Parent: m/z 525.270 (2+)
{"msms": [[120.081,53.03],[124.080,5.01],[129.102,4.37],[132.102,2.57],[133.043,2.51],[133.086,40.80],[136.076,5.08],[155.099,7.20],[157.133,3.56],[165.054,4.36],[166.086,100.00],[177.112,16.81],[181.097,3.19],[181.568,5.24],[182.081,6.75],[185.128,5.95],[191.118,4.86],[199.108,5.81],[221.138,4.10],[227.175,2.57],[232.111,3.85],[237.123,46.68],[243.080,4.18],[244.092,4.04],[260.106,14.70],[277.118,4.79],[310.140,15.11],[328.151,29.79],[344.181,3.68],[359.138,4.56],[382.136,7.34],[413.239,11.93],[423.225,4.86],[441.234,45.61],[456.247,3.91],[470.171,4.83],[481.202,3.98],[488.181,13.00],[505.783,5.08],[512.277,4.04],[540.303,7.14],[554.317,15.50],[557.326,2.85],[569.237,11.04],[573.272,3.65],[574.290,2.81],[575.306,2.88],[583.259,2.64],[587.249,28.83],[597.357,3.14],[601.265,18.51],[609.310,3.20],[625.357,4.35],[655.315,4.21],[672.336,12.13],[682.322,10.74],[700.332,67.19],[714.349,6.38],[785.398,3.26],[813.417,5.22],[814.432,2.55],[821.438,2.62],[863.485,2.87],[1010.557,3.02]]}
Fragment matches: 166.086 (y1 +F), 237.123 (y2 +A), 260.106 (b2 +VC[+57.0215]), 587.249 (b5 +PTE), 700.332 (b6 +I), 813.417 (b7 +I), 569.237 (b5-H2O), 682.322 (b6-H2O), 232.111 (a2), 672.336 (a6), 157.133 (IA-CO internal), 181.097 (PT-H2O internal), 185.128 (IA internal), 199.108 (PT internal), 227.175 (II internal), 310.140 (PTE-H2O internal), 328.151 (PTE internal), 344.181 (TEI internal), 359.138 (C[+57.0215]PT internal), 441.234 (PTEI internal), 488.181 (C[+57.0215]PTE internal), 554.317 (PTEII internal), 625.357 (PTEIIA internal), 120.081 (immonium F), 133.043 (immonium C(cam))
Candidate: VC[+57.0215]PTEIIAF [near certain, 99%]
Theoretical neutral mass: 1048.5263 Da; Bond coverage: 5 of 8; Order not fixed by the main ion series: V1-C2, P3-E5

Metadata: Organism(s): Homo sapiens. The proteins were cleaved with chymotrypsin. For these measurements the instrument was Orbitrap Eclipse and fragmentation was done by HCD.